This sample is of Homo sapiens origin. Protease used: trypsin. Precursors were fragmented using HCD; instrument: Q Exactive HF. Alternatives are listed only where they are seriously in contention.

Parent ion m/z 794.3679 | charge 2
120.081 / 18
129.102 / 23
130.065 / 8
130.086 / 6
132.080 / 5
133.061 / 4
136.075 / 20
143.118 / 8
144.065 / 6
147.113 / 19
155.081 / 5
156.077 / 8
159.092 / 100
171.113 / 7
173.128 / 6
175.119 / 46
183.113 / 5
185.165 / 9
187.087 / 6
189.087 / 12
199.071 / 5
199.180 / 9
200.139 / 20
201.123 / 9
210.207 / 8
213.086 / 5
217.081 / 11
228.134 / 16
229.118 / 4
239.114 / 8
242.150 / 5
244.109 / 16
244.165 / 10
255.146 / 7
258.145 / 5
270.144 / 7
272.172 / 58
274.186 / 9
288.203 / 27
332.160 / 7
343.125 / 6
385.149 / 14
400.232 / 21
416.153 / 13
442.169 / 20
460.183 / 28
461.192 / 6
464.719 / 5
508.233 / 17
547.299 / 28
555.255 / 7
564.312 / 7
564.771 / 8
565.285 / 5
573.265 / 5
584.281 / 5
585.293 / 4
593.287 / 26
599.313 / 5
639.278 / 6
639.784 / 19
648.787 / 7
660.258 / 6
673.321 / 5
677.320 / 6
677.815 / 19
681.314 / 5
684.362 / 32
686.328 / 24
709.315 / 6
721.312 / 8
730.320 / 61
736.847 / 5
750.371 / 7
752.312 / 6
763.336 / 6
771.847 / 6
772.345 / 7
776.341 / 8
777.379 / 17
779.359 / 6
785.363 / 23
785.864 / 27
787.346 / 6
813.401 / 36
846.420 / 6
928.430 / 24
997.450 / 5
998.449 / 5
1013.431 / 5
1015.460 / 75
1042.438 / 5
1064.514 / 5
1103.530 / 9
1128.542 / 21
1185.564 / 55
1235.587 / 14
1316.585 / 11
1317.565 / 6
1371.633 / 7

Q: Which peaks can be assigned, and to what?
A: {"y1": 175.119, "y2": 272.172, "y3": 400.232, "y4": 547.299, "y5": 684.362, "y6": 813.401, "y7": 928.430, "y7++": 464.719, "y8": 1015.460, "y8++": 508.233, "y9": 1128.542, "y9++": 564.771, "y10": 1185.564, "y10++": 593.287, "y11": 1371.633, "y11++": 686.328, "y12++": 736.847, "b2": 217.081, "b4": 460.183, "b5": 573.265, "y2-NH3": 255.146, "y8-H2O": 997.450, "y10-H2O++": 584.281, "y11-H2O++": 677.320, "y11-NH3++": 677.815, "b2-H2O": 199.071, "b3-H2O": 385.149, "b4-H2O": 442.169, "b5-H2O": 555.255, "a2": 189.087, "precursor-H2O++": 785.363, "int. GL-CO": 143.118, "int. GL": 171.113, "int. LS-CO": 173.128, "int. LS-H2O": 183.113, "int. LS": 201.123, "int. WG": 244.109, "int. GLS": 258.145, "immonium F": 120.081, "immonium W": 159.092, "precursor-H2O++ isotope": 785.864, "y8-H2O isotope": 998.449}

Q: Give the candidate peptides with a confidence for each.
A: DTWGLSDEHFQPR [firm, 99%]

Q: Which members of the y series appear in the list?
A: y1, y2, y3, y4, y5, y6, y7, y8, y9, y10, y11 and y12.

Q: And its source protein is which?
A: Cartilage-associated protein (CRTAP, O75718), residues 343 to 355.

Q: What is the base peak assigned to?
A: What appears at m/z 159.092 is immonium W, namely the immonium ion of tryptophan.